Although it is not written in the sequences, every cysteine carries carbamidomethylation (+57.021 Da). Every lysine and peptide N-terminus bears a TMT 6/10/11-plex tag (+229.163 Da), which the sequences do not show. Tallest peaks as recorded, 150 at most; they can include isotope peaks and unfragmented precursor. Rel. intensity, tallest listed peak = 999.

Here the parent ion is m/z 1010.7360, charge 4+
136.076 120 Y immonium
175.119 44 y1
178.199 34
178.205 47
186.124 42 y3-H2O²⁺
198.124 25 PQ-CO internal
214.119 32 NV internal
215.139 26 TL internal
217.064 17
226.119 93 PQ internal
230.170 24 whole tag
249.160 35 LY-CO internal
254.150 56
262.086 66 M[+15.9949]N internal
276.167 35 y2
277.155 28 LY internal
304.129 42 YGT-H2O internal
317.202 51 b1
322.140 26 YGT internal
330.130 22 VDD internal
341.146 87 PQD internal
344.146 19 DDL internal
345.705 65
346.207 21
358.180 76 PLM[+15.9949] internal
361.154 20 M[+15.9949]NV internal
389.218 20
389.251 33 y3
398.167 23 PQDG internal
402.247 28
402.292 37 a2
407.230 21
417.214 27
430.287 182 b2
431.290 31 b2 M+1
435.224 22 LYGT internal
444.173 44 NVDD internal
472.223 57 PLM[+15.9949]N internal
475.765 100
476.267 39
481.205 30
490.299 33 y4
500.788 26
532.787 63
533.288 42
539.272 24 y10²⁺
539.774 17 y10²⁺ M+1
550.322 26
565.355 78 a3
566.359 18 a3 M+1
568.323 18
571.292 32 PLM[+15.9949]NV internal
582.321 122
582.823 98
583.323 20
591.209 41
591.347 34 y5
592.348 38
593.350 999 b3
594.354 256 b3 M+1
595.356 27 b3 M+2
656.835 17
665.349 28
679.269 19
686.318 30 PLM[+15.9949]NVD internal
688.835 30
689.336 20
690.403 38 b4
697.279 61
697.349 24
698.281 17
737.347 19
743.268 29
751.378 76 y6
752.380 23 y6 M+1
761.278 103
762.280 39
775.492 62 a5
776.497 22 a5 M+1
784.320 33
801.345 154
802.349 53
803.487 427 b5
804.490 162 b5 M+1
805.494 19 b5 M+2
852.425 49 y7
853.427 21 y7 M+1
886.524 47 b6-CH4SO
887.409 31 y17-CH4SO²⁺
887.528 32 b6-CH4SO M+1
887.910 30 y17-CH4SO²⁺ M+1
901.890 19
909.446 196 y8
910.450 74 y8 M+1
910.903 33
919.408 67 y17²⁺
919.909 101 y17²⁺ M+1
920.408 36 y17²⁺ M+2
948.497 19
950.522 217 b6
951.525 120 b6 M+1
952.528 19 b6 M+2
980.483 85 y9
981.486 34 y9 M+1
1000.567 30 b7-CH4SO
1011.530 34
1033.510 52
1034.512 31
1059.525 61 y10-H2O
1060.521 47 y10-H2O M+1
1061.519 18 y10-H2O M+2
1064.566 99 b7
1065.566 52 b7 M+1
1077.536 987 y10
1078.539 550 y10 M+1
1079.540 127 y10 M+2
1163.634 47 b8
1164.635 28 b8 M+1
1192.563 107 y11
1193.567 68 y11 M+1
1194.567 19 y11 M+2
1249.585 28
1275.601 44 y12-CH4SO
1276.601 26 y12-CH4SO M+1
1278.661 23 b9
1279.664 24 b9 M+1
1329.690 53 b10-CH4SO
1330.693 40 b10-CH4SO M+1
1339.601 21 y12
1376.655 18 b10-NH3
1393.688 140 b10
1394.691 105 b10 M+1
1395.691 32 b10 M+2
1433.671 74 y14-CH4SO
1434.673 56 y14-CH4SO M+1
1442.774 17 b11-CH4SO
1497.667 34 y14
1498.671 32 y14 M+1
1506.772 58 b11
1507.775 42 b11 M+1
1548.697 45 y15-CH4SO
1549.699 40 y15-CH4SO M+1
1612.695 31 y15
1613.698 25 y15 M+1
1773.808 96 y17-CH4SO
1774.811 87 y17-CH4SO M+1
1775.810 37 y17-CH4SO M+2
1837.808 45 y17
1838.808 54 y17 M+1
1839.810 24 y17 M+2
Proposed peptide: SLYPLM[+15.9949]NVDDLYGTLYVPQDGTM[+15.9949]DPAGTCTTLTR (firm)
Theoretical neutral mass: 4038.9104 Da
Matched intensity: 82%
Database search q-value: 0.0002
Source protein: Sarcosine dehydrogenase, mitochondrial (Sardh, Q99LB7)
Protein positions: 190-223
Neutral mass: 4038.915 Da
Residues whose order the peaks leave open: Y12-V17, P18-Q19, G21-T22

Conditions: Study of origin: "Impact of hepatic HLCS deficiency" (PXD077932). Sample organism: Mus musculus. Protein cleavage by trypsin. Precursors were fragmented using HCD; instrument: Orbitrap Fusion Lumos.